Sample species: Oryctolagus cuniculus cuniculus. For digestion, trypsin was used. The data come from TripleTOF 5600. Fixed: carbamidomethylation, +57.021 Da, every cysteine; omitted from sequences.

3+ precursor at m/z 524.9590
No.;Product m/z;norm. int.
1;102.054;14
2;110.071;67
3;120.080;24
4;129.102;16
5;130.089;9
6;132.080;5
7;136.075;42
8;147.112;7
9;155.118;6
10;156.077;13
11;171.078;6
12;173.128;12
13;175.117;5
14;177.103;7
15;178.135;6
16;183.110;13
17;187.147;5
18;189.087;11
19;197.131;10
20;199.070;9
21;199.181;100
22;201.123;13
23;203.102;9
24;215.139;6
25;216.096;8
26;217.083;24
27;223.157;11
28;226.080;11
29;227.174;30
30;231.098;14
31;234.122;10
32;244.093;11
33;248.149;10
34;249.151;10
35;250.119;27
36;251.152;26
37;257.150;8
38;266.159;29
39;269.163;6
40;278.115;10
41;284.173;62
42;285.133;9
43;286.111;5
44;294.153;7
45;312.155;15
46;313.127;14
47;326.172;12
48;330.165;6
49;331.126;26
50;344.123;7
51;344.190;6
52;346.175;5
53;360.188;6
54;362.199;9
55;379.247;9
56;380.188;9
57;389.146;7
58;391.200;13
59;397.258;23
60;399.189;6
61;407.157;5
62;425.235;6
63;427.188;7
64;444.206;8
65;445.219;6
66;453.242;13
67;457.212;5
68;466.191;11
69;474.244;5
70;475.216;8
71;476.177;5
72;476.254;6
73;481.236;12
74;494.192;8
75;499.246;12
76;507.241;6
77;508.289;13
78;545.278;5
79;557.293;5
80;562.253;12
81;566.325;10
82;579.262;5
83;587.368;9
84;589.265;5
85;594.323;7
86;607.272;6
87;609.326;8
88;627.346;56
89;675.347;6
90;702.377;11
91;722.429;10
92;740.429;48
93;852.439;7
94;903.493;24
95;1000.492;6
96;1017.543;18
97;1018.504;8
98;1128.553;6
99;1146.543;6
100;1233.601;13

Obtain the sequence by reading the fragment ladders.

The neutral mass is 1571.855 Da for the 3+ precursor at m/z 524.9590.

y series, C-terminal end first, starting from the mass of water plus a proton (19.018):
y1 147.112: +128.094 = K
y2 284.173: +137.061 = H
y3 397.258: +113.085 = L/I
y5 627.346: +230.088 = a gap, perhaps E + T
y6 740.429: +113.083 = L/I
y7 903.493: +163.064 = Y
y8 1017.543: +114.050 = N
y10 1233.601: +216.058 = a gap, perhaps D + T, or E + S
End of the y ladder to MH+: 339.26 = a gap, not read here

What the steps support is (339.26 Da)(216.058 Da)NYL(230.088 Da)LHK; they leave the rest open. L stands for leucine or isoleucine, which have the same mass.

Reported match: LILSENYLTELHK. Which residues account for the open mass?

339.26: LIL, 339.252 by calculation
216.058: SE, 216.075 by calculation
230.088: TE, 230.090 by calculation
Its calculated mass is 1571.856 Da, and the precursor gives 1571.855.

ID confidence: 99%
Assignments:
102.054,E immonium
110.071,H immonium
129.102,y1-H2O
136.075,Y immonium
147.112,y1
173.128,LS-CO internal
189.087,SE-CO internal
199.070,SE-H2O internal
199.181,a2
201.123,LS internal
203.102,TE-CO internal
215.139,LT internal
216.096,EN-CO internal
217.083,SE internal
223.157,LH-CO internal
227.174,b2
231.098,TE internal
244.093,EN internal
250.119,NY-CO internal
251.152,LH internal
266.159,y2-H2O
278.115,NY internal
284.173,y2
312.155,LSE-H2O internal
330.165,LSE internal
331.126,SEN internal
362.199,y6-NH3^2+
379.247,y3-H2O
389.146,ENY-H2O internal
391.200,NYL internal
397.258,y3
407.157,ENY internal
444.206,LSEN internal
481.236,TELH internal
507.241,YLTE internal
508.289,y4-H2O
609.326,y5-H2O
627.346,y5
722.429,y6-H2O
740.429,y6
903.493,y7
1000.492,y8-NH3
1017.543,y8
1128.553,y9-H2O
1233.601,y10